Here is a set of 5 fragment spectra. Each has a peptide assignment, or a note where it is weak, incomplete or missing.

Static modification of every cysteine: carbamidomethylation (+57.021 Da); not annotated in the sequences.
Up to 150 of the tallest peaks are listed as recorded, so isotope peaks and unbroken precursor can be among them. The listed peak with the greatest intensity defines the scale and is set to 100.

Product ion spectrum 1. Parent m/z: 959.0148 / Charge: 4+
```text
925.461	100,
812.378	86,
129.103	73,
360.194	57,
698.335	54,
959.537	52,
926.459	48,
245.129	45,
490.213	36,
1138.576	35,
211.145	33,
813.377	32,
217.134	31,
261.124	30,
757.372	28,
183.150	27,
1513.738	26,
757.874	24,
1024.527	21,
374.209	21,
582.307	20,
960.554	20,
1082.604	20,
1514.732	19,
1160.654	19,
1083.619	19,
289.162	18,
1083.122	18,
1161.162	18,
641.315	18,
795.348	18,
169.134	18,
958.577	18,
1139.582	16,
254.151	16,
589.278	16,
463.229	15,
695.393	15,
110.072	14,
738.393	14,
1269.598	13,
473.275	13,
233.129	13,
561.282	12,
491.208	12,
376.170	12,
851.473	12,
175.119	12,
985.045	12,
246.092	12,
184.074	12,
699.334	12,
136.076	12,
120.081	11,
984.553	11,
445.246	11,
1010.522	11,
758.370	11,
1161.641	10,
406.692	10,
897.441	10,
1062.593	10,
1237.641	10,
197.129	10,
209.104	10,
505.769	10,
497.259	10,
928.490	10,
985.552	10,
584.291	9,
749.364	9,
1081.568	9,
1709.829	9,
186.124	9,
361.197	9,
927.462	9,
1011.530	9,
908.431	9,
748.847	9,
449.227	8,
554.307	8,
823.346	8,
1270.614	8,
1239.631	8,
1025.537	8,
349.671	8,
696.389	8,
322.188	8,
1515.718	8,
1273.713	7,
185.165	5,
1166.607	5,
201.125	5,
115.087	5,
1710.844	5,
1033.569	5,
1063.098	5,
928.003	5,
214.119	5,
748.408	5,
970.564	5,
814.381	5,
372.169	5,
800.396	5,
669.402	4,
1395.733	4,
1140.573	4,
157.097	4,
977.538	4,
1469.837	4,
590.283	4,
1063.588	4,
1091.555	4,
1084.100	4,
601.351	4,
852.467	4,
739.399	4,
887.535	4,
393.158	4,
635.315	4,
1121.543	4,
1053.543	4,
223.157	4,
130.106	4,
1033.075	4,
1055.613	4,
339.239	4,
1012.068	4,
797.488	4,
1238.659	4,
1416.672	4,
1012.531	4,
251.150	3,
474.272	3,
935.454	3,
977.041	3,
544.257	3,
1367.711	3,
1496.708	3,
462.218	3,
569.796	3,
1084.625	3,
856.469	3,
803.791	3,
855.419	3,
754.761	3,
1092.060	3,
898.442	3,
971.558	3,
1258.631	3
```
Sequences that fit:
* GVPLYAHISDLAGTKKPYVLPVPFMNVLNGGSHAGGR, confident
Modified residues: none
Elemental formula: C175H274N48O47S
Bonds covered: 24 of 36
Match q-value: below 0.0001
Protein match: Enolase (emp-7, Q7RV85)
Organism: Neurospora crassa
Neutral mass: 3832.030 Da
Annotation: y10 = 925.461, y9 = 812.378, a2 = 129.103, y4 = 360.194, y8 = 698.335, y10 M+1 = 926.459, int(PF) = 245.129, int(PFMN) = 490.213, y12 = 1138.576, int(PL) = 211.145, y9 M+1 = 813.377, int(PF-CO) = 217.134, int(PY) = 261.124, y15^2 = 757.372, int(PL-CO) = 183.150, y15 = 1513.738, y15^2 M+1 = 757.874, y11 = 1024.527, int(PLY) = 374.209, int(PLYAH) = 582.307, y15 M+1 = 1514.732, b22^2 = 1160.654, y3 = 289.162, b22^2 M+1 = 1161.162, y7 = 641.315, y9-NH3 = 795.348, int(VP-CO) = 169.134, y12 M+1 = 1139.582, b3 = 254.151, int(PFMNV) = 589.278, y10^2 = 463.229, immonium H = 110.072, b7 = 738.393, y13 = 1269.598, int(VPLY) = 473.275, int(PY-CO) = 233.129, y12-NH3^2 = 561.282, int(PFM) = 376.170, b8 = 851.473, y1 = 175.119, int(MN) = 246.092, y8 M+1 = 699.334, immonium Y = 136.076, immonium F = 120.081, int(PLYA) = 445.246, y15^2 M+2 = 758.370, y9^2 = 406.692, b20^2 = 1062.593, b12 = 1237.641, int(VP) = 197.129, int(AH) = 209.104, y5 = 497.259, y6 = 584.291, y17 = 1709.829, int(NV-CO) = 186.124, y4 M+1 = 361.197, y10 M+2 = 927.462, y10-NH3 = 908.431, y15-NH3^2 = 748.847, a10 = 1025.537, y8^2 = 349.671, int(AHI) = 322.188, b24-H2O^2 = 1273.713, b11 = 1166.607, int(IS) = 201.125, y17 M+1 = 1710.844, b20^2 M+1 = 1063.098, int(NV) = 214.119, y9 M+2 = 814.381, int(YAH) = 372.169, int(PYVLPV) = 669.402, b14 = 1395.733, b2 = 157.097, int(PFMNV) M+1 = 590.283, y21^2 = 1091.555, b7 M+1 = 739.399, int(FMN) = 393.158, y13^2 = 635.315, y12-NH3 = 1121.543, b10 = 1053.543, int(HI-CO) = 223.157, a2 M+1 = 130.106, y14 = 1416.672, int(HI) = 251.150, y15-NH3 = 1496.708, y12^2 = 569.796, y17^2 = 855.419, y21^2 M+1 = 1092.060

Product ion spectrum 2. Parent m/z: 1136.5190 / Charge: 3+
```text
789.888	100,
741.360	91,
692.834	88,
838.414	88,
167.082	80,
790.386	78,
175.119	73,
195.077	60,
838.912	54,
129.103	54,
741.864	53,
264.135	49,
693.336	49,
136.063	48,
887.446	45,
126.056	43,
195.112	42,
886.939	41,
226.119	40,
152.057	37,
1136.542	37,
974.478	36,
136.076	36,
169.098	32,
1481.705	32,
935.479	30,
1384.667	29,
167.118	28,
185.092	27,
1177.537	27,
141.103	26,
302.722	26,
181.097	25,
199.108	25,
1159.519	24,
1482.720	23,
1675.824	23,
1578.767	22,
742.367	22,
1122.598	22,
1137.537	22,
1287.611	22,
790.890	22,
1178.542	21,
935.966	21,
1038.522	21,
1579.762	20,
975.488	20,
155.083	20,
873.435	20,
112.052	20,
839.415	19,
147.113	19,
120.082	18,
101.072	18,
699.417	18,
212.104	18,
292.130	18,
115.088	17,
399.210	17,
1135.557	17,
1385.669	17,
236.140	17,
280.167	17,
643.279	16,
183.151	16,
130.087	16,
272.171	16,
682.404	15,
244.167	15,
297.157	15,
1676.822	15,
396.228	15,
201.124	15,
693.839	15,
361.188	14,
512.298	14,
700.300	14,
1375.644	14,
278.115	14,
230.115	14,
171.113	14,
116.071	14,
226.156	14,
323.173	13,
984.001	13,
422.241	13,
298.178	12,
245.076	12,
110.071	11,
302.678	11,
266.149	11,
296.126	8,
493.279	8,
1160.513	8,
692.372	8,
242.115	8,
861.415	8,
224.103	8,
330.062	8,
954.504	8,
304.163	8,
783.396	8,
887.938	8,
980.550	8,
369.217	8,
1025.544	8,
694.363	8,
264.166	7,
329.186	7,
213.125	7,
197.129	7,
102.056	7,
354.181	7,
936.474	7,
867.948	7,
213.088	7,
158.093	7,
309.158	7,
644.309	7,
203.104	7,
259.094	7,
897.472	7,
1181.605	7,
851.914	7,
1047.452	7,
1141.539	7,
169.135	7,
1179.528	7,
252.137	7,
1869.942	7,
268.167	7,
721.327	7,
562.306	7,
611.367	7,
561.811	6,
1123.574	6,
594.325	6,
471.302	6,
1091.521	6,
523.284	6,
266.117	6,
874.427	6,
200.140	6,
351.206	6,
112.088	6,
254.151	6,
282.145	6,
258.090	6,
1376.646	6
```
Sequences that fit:
* AKEDSTTEDSIPS[Phospho]PPPPPPPPTDTPLTEEER, doubtful
* AKEDS[Phospho]TTEDSIPSPPPPPPPPTDTPLTEEER, doubtful
* AKEDSTTEDS[Phospho]IPSPPPPPPPPTDTPLTEEER, doubtful
* AKEDST[Phospho]TEDSIPSPPPPPPPPTDTPLTEEER, doubtful
Neutral mass: 3406.535 Da
Annotation for the first candidate: y14^2 = 789.888, y13^2 = 741.360, y12^2 = 692.834, y15^2 = 838.414, y14^2 M+1 = 790.386, y1 = 175.119, y15^2 M+1 = 838.912, y13^2 M+1 = 741.864, y12^2 M+1 = 693.336, y16^2 M+1 = 887.446, y16^2 = 886.939, y8 = 974.478, y13 = 1481.705, y17^2 = 935.479, y12 = 1384.667, b11 = 1177.537, b11-H2O = 1159.519, y13 M+1 = 1482.720, y15 = 1675.824, y14 = 1578.767, y13^2 M+2 = 742.367, y11 = 1287.611, y14^2 M+2 = 790.890, b11 M+1 = 1178.542, y14 M+1 = 1579.762, y8 M+1 = 975.488, y7 = 873.435, y15^2 M+2 = 839.415, y12 M+1 = 1385.669, int(SIP-H2O) = 280.167, y15 M+1 = 1676.822, y12^2 M+2 = 693.839, y18^2 = 984.001, int(SIP) = 298.178, b11-H2O M+1 = 1160.513, y2 = 304.163, b3 = 329.186, immonium E = 102.056, y1-NH3 = 158.093, y11^2 = 644.309, y17 = 1869.942, y21-H3PO4^2 = 1123.574, b2 = 200.140, immonium R-NH3 = 112.088

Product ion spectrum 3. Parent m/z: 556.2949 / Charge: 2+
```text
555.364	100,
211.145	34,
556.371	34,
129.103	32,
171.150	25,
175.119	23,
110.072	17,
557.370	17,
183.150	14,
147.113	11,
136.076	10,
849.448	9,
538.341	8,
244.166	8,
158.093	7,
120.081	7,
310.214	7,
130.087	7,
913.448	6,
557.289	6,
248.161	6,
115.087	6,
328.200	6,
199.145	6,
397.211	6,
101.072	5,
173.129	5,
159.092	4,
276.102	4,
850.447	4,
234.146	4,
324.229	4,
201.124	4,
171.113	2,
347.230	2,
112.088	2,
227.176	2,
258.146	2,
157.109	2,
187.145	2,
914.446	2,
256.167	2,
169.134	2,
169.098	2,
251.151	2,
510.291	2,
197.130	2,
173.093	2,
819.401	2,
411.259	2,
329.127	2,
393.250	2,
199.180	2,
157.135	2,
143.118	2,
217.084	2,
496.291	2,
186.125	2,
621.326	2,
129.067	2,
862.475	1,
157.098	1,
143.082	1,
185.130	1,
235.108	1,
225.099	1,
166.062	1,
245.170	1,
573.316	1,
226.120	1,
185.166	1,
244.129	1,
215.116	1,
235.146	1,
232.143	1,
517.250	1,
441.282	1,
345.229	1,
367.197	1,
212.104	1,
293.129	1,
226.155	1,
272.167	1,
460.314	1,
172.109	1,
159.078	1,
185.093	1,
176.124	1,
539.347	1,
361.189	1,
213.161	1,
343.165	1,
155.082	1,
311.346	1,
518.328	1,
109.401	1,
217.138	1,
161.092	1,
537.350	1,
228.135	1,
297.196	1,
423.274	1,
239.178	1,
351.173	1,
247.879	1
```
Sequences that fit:
* VVGAM[Oxidation]QLYSK, confident
Modified residues: oxidation on M5
Elemental formula: C49H82N12O15S
Bonds covered: 6 of 9
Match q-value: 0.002
Protein match: Clathrin heavy chain (NCU02510, Q7SHV2)
Organism: Neurospora crassa
Neutral mass: 1110.575 Da
Annotation: y1-H2O = 129.103, a2 = 171.150, y1 = 147.113, immonium Y = 136.076, y8-CH4SO = 849.448, y1-NH3 = 130.087, y8 = 913.448, b2 = 199.145, y3 = 397.211, immonium Q = 101.072, int(GAM[Oxidation]) = 276.102, y8-CH4SO M+1 = 850.447, y2 = 234.146, y8 M+1 = 914.446, b3 = 256.167, y4 = 510.291, y5-NH3 = 621.326, int(VGA) = 228.135

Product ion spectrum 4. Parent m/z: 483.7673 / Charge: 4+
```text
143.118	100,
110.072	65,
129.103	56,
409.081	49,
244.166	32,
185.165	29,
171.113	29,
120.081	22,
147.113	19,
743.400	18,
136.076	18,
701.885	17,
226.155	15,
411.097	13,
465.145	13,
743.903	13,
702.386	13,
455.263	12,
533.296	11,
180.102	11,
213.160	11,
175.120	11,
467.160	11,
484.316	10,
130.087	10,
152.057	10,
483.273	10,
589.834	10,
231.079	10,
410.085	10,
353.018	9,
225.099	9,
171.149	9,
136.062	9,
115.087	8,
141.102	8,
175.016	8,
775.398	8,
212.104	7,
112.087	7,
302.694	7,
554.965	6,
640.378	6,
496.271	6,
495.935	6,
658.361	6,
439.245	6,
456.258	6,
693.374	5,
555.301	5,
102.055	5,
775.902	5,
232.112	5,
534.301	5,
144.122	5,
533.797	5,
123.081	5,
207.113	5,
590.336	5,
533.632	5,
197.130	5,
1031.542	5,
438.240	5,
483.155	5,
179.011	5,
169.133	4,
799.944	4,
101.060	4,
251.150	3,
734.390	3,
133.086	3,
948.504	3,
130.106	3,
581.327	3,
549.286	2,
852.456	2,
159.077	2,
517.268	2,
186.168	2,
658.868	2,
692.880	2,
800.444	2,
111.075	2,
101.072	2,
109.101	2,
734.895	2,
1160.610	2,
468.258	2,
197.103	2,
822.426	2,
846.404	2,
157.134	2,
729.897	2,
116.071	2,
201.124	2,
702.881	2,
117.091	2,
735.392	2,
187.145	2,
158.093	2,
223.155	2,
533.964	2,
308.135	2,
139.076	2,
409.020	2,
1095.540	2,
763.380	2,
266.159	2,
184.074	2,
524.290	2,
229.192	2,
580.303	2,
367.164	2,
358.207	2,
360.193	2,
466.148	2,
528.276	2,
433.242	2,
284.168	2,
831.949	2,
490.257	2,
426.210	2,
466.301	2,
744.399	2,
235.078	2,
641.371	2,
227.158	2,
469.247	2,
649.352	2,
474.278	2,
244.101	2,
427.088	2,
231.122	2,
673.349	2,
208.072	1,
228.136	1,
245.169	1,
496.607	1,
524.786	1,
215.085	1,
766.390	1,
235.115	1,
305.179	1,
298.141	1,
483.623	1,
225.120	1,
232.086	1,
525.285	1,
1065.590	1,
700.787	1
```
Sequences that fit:
* AVVLM[Oxidation]SHLGRPDGKPNPK, confident
Modified residues: oxidation on M5
Elemental formula: C84H142N26O24S
Bonds covered: 13 of 17
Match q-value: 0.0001
Protein match: Phosphoglycerate kinase (pgk-1, P38667)
Organism: Neurospora crassa
Neutral mass: 1931.040 Da
Annotation: a2 = 143.118, immonium H = 110.072, y1-H2O = 129.103, y2 = 244.166, int(VL-CO) = 185.165, b2 = 171.113, y1 = 147.113, y14-CH4SO^2 = 743.400, y13^2 = 701.885, y2-H2O = 226.155, y14-CH4SO^2 M+1 = 743.903, y13^2 M+1 = 702.386, y4 = 455.263, y10^2 = 533.296, int(VL) = 213.160, y1-NH3 = 130.087, y11^2 = 589.834, int(SH) = 225.099, y14^2 = 775.398, int(PN) = 212.104, immonium R-NH3 = 112.087, y15^3 = 554.965, y6 = 640.378, y9-NH3^2 = 496.271, y12^2 = 658.361, y12^3 = 439.245, y13-NH3^2 = 693.374, y15^3 M+1 = 555.301, y14^2 M+1 = 775.902, y10^2 M+2 = 534.301, a2 M+1 = 144.122, y10^2 M+1 = 533.797, y11^2 M+1 = 590.336, y4-NH3 = 438.240, y15-CH4SO^2 = 799.944, int(HL) = 251.150, y1-H2O M+1 = 130.106, y11-NH3^2 = 581.327, y8 = 852.456, y14^3 = 517.268, int(VL-CO) M+1 = 186.168, y12^2 M+1 = 658.868, y13-H2O^2 = 692.880, y15-CH4SO^2 M+1 = 800.444, immonium H M+1 = 111.075, b11-NH3 = 1160.610, y13^3 = 468.258, int(SH-CO) = 197.103, int(HL-CO) = 223.155, y10-H2O^2 = 524.290, y3 = 358.207, int(VLM[Oxidation]) = 360.193, y15^2 = 831.949, int(GRPD) = 426.210, b5-CH4SO = 466.301, y14-CH4SO^2 M+2 = 744.399, y2-H2O M+1 = 227.158, y12-H2O^2 = 649.352, y4^2 = 228.136, y2 M+1 = 245.169, y14-H2O^2 = 766.390, y10 = 1065.590

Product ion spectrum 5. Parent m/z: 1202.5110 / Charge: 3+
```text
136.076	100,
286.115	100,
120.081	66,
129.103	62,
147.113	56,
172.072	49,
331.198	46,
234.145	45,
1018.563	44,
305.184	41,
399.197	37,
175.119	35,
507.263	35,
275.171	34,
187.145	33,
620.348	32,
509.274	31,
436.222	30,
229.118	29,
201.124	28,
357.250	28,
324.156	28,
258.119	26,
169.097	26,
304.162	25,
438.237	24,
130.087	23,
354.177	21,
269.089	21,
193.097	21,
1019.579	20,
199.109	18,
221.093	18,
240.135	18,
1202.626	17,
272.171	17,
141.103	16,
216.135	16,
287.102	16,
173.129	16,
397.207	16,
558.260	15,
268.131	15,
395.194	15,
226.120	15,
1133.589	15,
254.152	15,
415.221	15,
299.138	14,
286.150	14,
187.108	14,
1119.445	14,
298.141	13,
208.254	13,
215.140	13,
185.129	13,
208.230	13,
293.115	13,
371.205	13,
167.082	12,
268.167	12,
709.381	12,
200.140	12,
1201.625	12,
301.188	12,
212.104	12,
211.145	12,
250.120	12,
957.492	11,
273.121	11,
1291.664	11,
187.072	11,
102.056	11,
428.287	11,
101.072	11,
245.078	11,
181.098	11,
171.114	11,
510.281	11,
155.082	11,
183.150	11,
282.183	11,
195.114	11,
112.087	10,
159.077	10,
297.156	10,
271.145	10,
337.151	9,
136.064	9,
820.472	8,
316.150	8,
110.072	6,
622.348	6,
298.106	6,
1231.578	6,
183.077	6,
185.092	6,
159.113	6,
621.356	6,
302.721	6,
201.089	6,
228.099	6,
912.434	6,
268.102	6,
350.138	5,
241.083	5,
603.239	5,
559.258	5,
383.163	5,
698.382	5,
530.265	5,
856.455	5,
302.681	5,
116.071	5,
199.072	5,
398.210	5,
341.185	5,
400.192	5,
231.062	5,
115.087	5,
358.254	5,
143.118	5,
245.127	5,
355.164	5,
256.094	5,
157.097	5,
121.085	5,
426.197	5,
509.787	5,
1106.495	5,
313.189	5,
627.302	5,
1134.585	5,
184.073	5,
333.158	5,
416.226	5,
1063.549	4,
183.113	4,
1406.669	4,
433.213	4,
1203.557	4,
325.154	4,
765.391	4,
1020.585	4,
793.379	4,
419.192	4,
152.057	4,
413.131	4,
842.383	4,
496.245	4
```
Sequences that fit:
* KATPGAAEADEAEADDEEGEDLCNCTFSLAYGAK, fairly confident
Modified residues: only the fixed ones
Elemental formula: C148H225N39O62S2
Bonds covered: 12 of 33
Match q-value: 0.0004
Protein match: Elongation factor 3 (NCU07922, Q7S9Z6)
Organism: Neurospora crassa
Neutral mass: 3604.511 Da
Annotation: immonium Y = 136.076, immonium F = 120.081, y1-H2O = 129.103, y1 = 147.113, y3 = 275.171, y5 = 509.274, y2-NH3 = 201.124, y4 = 438.237, y1-NH3 = 130.087, int(PGA) = 226.120, y7 = 709.381, b2 = 200.140, b3 = 301.188, y9 = 957.492, immonium E = 102.056, y5 M+1 = 510.281, int(PGAA) = 297.156, y6 = 622.348, y11 = 1231.578, b10 = 912.434, y8 = 856.455, immonium F M+1 = 121.085, int(PGAAE) = 426.197, b2-NH3 = 183.113

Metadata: Sample organism: Neurospora crassa. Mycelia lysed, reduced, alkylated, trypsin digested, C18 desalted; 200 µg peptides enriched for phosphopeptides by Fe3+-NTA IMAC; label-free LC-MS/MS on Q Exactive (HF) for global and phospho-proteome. The peptides result from digestion with trypsin.